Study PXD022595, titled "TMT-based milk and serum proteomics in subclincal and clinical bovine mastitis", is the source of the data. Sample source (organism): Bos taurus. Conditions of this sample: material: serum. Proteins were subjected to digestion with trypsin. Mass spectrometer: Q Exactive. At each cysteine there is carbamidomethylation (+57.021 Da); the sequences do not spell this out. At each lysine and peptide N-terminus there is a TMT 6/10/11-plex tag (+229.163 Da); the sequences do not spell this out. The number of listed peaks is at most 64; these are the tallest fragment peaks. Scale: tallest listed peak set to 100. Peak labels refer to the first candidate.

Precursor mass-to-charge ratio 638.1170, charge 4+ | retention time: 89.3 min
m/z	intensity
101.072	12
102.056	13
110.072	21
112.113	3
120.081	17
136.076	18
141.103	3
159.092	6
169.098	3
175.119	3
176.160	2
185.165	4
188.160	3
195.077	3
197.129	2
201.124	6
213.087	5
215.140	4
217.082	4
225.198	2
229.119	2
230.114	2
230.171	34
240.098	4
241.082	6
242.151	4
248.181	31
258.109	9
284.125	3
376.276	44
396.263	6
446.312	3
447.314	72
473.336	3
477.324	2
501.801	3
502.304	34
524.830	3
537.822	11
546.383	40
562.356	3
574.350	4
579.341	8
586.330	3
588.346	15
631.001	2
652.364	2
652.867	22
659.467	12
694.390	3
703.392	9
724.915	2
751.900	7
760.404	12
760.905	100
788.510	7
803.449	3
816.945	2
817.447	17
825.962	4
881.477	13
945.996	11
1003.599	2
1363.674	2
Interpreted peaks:
376.276	y1
447.314	y2
546.383	y3
659.467	y4
788.510	y5
396.263	b3²⁺
1003.599	b5
502.304	b5²⁺
537.822	b6²⁺
588.346	b7²⁺
652.867	b8²⁺
703.392	b9²⁺
760.905	b10²⁺
817.447	b11²⁺
881.477	b12²⁺
945.996	b13²⁺
579.341	b7-H2O²⁺
694.390	b9-H2O²⁺
751.900	b10-H2O²⁺
201.124	internal DL-CO
213.087	internal PD
217.082	internal TD
229.119	internal DL
230.114	internal QE-CO
240.098	internal QE-H2O
242.151	internal LQ
258.109	internal QE
284.125	internal PDA
101.072	immonium Q
102.056	immonium E
120.081	immonium F
230.171	whole tag
Best candidate: GKFPDATETDLQELVAK
Confidence: confident
Also possible: none
Mods: only the fixed ones; Formula: C106[13C]12H192N23[15N]3O35; Matched intensity: 76%; Bond coverage: 13 of 16; Observed mass: 2548.439 Da